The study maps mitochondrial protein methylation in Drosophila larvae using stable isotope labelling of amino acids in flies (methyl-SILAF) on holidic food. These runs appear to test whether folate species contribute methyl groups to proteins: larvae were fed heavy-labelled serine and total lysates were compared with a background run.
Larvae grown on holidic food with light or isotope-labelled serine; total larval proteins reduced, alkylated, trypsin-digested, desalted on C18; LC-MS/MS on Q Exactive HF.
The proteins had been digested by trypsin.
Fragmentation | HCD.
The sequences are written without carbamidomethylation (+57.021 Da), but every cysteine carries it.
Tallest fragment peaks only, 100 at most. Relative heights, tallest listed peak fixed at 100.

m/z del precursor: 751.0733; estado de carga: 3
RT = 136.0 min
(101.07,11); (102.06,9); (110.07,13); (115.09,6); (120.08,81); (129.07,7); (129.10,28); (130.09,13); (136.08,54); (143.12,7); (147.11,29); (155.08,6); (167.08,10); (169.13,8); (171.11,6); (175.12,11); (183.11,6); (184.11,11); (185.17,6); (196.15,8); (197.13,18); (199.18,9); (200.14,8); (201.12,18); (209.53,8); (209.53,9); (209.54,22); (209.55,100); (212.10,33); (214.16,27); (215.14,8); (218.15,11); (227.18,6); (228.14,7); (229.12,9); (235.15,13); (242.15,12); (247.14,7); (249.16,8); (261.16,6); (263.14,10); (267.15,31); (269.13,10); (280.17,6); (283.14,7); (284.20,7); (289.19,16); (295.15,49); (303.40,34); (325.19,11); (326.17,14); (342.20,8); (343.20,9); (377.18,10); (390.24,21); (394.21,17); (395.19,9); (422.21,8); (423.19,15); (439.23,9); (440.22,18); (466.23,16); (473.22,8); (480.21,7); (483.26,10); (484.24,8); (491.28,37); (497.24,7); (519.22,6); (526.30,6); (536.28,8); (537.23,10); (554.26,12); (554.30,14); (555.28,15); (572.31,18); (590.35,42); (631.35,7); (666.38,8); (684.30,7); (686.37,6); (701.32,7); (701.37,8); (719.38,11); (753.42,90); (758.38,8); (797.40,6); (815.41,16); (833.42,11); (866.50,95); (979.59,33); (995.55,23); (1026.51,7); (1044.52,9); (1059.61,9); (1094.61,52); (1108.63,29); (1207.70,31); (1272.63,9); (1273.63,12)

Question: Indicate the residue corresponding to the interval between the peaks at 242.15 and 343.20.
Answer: Peak-to-peak difference 101.05; matches threonine (T), residue mass 101.05.

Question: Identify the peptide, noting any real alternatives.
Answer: QITSAAFGGPNLDILYVTTAAK
Posterior probability: 99%

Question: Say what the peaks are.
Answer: 101.07 [a1] | 120.08 [imm F] | 129.10 [y1-H2O] | 130.09 [y1-NH3] | 136.08 [imm Y] | 147.11 [y1] | 155.08 [GP internal] | 184.11 [PN-CO internal] | 197.13 [IT-H2O internal] | 199.18 [IL-CO internal] | 200.14 [y2-H2O] | 201.12 [y2-NH3] | 212.10 [PN internal] | 214.16 [a2] | 215.14 [IT internal] | 218.15 [y2] | 227.18 [IL internal] | 228.14 [NL internal] | 229.12 [LD internal] | 235.15 [YV-CO internal] | 242.15 [b2] | 263.14 [YV internal] | 269.13 [GPN internal] | 289.19 [y3] | 325.19 [b3-H2O] | 326.17 [b3-NH3] | 342.20 [LDI internal] | 343.20 [b3] | 377.18 [SAAF internal] | 390.24 [y4] | 440.22 [PNLD internal] | 483.26 [b5-H2O] | 484.24 [b5-NH3] | 491.28 [y5] | 554.30 [b6-H2O] | 555.28 [b6-NH3] | 572.31 [b6] | 590.35 [y6] | 719.38 [b7] | 753.42 [y7] | 758.38 [b8-H2O] | 815.41 [b9-H2O] | 833.42 [b9] | 866.50 [y8] | 979.59 [y9] | 1026.51 [b11-H2O] | 1044.52 [b11] | 1094.61 [y10] | 1207.70 [y11] | 1272.63 [b13] | 1273.63 [b13 isotope]
Probable second peptide in the scan: FFVLESLKDLYK (2+), giving 295.15 [b2] | 394.21 [b3] | 666.38 [y5] | 995.55 [y8] | 1108.63 [y9]